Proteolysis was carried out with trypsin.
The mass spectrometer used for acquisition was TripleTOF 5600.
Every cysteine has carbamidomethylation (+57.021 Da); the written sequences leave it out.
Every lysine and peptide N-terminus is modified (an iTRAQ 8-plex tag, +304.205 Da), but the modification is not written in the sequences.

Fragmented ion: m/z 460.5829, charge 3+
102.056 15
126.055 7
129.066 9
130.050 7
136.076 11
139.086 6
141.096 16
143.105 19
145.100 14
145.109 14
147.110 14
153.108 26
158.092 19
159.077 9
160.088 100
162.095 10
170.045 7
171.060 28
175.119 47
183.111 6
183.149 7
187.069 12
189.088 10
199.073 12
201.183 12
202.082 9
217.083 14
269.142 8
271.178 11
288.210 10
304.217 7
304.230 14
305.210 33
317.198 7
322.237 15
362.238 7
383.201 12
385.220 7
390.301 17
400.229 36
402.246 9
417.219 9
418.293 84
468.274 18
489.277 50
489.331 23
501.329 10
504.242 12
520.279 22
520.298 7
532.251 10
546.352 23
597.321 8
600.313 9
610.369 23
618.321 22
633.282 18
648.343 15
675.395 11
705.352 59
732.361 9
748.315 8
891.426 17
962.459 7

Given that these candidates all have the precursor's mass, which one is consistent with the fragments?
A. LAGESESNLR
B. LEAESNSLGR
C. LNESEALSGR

The answer is A. b and y ions matched: 11 for A, 3 for B and 4 for C.

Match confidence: near certain
Peaks accounted for:
102.06 → imm. E
158.09 → y(1)-NH3
175.12 → y(1)
271.18 → y(2)-NH3
305.21 → intact tag
385.22 → y(3)-NH3
390.30 → a(1)
402.25 → y(3)
418.29 → b(1)
489.28 → y(4)
489.33 → b(2)
546.35 → b(3)
600.31 → y(5)-H2O
618.32 → y(5)
675.40 → b(4)
705.35 → y(6)
891.43 → y(8)
962.46 → y(9)